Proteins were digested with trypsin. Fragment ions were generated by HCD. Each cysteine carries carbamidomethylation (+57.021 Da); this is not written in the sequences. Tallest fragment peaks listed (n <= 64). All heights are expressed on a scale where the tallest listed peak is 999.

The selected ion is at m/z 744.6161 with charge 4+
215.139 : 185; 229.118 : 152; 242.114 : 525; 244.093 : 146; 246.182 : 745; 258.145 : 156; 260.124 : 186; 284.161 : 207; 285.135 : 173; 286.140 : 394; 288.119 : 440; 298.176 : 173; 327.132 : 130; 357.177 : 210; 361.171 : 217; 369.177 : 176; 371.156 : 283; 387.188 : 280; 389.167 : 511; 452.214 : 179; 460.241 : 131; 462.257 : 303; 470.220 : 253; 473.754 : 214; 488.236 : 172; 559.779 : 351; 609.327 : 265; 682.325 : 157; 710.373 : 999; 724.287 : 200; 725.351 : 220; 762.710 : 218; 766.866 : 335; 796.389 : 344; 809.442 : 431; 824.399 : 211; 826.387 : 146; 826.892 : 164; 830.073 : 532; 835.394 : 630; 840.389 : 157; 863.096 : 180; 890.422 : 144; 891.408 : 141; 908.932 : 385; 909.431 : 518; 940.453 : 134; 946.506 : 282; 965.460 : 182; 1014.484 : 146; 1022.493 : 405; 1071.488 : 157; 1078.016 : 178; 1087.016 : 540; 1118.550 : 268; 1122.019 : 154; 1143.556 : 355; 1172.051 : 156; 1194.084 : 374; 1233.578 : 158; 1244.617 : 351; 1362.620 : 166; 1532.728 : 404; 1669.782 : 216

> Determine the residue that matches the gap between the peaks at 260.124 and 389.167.
The step is 129.043; glutamate (E) has residue mass 129.043 and matches it.

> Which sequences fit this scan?
TTGEVTTLENLFHGLEDGDHVTFSEVK
Confidence in the match: very high, 99%

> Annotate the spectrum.
215.139 int TL | 229.118 int EV | 242.114 b(3)-H2O | 244.093 int EN | 246.182 y(2) | 260.124 b(3) | 285.135 int FH | 286.140 int GEV | 288.119 int TGE | 357.177 int LEN | 361.171 a(4) | 371.156 b(4)-H2O | 387.188 int TGEV | 389.167 b(4) | 460.241 a(5) | 462.257 y(4) | 473.754 y(8)(2+) | 488.236 b(5) | 559.779 y(10)(2+) | 609.327 y(5) | 710.373 y(6) | 762.710 y(20)(3+) | 766.866 y(14)(2+) | 796.389 y(21)(3+) | 809.442 y(7) | 826.387 y(15)-H2O(2+) | 826.892 y(15)-H2O(2+) M+1 | 830.073 y(22)(3+) | 835.394 y(15)(2+) | 863.096 y(23)(3+) | 908.932 y(16)(2+) | 909.431 y(16)(2+) M+1 | 946.506 y(8) | 1022.493 y(18)(2+) | 1078.016 y(19)-H2O(2+) | 1087.016 y(19)(2+) | 1118.550 y(10) | 1143.556 y(20)(2+) | 1194.084 y(21)(2+) | 1233.578 y(11) | 1244.617 y(22)(2+) | 1362.620 y(12) | 1532.728 y(14) | 1669.782 y(15)

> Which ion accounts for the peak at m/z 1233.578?
Peak at m/z 1233.578, assigned y(11): the last 11 residues (DGDHVTFSEVK), charge 1+.

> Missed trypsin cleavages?
Missed cleavages: none.

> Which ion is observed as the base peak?
mz=710.373; ion=y(6); description=the last 6 residues (TFSEVK), charge 1+